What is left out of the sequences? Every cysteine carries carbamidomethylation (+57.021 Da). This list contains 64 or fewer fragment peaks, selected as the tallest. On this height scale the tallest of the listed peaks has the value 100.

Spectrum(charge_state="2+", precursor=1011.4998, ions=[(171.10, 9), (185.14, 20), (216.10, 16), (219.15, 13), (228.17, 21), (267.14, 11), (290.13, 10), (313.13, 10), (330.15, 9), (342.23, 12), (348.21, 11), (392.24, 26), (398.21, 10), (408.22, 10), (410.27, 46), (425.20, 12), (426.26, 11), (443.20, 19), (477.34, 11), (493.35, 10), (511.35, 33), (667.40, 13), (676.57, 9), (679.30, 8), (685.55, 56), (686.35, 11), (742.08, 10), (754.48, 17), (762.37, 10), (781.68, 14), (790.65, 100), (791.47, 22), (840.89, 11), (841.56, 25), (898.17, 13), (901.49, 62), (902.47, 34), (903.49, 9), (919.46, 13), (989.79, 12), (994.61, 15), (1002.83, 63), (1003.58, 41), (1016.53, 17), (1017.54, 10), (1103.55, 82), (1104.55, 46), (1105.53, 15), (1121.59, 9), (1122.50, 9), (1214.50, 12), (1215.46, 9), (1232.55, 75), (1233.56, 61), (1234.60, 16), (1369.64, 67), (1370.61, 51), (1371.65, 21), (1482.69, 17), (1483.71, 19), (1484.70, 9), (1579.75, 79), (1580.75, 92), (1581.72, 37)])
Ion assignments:
y_1 185.14
y_2 313.13
y_3 410.27
y_4 511.35
y_6 667.40
y_7 754.48
y_8 901.49
y_9 1016.53
y_10 1103.55
y_11 1232.55
y_12 1369.64
y_12²⁺ 685.55
y_13 1482.69
y_13²⁺ 742.08
y_14 1579.75
y_14²⁺ 790.65
y_15²⁺ 840.89
y_16²⁺ 898.17
b_3 228.17
b_4 342.23
b_5 443.20
b_9 919.46
b_11 1121.59
y_3-H2O 392.24
y_4-H2O 493.35
b_5-H2O 425.20
a_8 762.37
a_15 1483.71
precursor-H2O²⁺ 1002.83
y_8 isotope 902.47
y_9 isotope 1017.54
y_10 isotope 1104.55
y_11 isotope 1233.56
y_12 isotope 1370.61
y_14 isotope 1580.75
Rank 1: GGLNTPLHESDFSGVTPQR[+10.0083] (confidence 99%)
Modified residues: a heavy SILAC label on R19; Calculated mass: 2020.9842 Da; Share of listed intensity explained: 75%; Bonds covered: 15 of 18; Source protein: Cell division cycle 5-like protein (CDC5L, Q99459); Position in protein: 381-399; Order not fixed by the main ion series: G1-L3, G14-V15

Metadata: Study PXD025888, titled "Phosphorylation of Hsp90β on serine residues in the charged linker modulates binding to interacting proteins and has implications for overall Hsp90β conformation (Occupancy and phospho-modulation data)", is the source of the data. Sample origin: Homo sapiens. These spectra were measured on Orbitrap Fusion. Fragments were measured at unit resolution, so match them within 0.5 m/z.